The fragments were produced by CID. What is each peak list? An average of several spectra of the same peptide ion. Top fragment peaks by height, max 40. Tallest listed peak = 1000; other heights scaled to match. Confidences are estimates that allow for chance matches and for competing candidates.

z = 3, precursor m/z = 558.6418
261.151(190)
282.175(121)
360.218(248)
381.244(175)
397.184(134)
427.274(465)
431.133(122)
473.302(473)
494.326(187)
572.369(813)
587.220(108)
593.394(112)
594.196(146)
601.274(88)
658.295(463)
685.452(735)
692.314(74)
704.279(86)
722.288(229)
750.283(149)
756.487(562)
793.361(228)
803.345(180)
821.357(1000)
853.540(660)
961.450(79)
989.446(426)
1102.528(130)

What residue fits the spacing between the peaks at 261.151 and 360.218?
The spacing comes out at 99.067. That corresponds to valine (V), residue mass 99.068.

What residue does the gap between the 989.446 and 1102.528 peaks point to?
The observed gap, 113.082, agrees with the residue mass of leucine or isoleucine (L/I), 113.084.

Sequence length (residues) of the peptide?
It has 15 residues.

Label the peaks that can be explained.
821.357 [b7+] | 572.369 [y5+] | 685.452 [y6+] | 853.540 [y8+] | 756.487 [y7+] | 473.302 [y4+] | 427.274 [y8++] | 658.295 [b6+] | 989.446 [b9+] | 360.218 [y3+] | 793.361 [a7+] | 261.151 [y2+] | 494.326 [int(PAIVL)] | 803.345 [b7-H2O+] | 381.244 [int(PAIV)] | 1102.528 [b10+] | 431.133 [int(DEEG)] | 282.175 [int(PAI)] | 593.394 [int(PAIVLV)] | 601.274 [b5+] | 961.450 [a9+]

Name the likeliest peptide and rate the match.
VKDEEGYPAIVLVNK (confidence 99%)

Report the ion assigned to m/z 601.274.
The peak at m/z 601.274 comes from b5+, that is, the first 5 residues (VKDEE), charge 1+.

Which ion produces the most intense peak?
The peak at m/z 821.357 is assigned to b7+, which represents the first 7 residues (VKDEEGY), charge 1+.

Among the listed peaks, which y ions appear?
y2, y3, y4, y5, y6, y7 and y8.